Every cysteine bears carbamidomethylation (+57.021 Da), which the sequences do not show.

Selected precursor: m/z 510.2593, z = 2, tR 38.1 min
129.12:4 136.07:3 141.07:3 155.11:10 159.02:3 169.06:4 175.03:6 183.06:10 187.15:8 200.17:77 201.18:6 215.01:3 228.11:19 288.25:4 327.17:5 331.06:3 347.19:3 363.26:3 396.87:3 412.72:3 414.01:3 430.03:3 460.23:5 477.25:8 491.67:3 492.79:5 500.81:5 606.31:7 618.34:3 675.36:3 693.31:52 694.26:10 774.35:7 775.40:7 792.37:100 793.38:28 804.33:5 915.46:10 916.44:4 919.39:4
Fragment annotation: y7 at 792.37 | a2 at 200.17 | y6 at 693.31 | y7 13C at 793.38 | b2 at 228.11 | y6 13C at 694.26 | y4 at 477.25 | y5 at 606.31 | y7-H2O at 774.35 | y1 at 175.03 | y4-NH3 at 460.23 | b3 at 327.17 | y6(2+) at 347.19 | y3 at 363.26 | y6-H2O at 675.36 | y7(2+) at 396.87
Best candidate: NIVSENTSR
Reliability: secure, 99%
Mods: none | Calculated monoisotopic mass: 1018.5043 Da | Precursor error: -0.3 ppm | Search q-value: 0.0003 | From protein: ABC transmembrane type-1 domain-containing protein (A0A3Q7G464) | Position in protein: 222-230 | Organism: Solanum lycopersicum | Neutral mass: 1018.504 Da | Residues whose order the peaks leave open: N1-I2, T7-S8

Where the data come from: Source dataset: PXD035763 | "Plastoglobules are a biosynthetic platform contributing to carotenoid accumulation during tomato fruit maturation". Species sampled: Solanum lycopersicum. Digestion protease: trypsin. The instrument used was Orbitrap Exploris 480. MS2 resolution: low (0.5 m/z tolerance).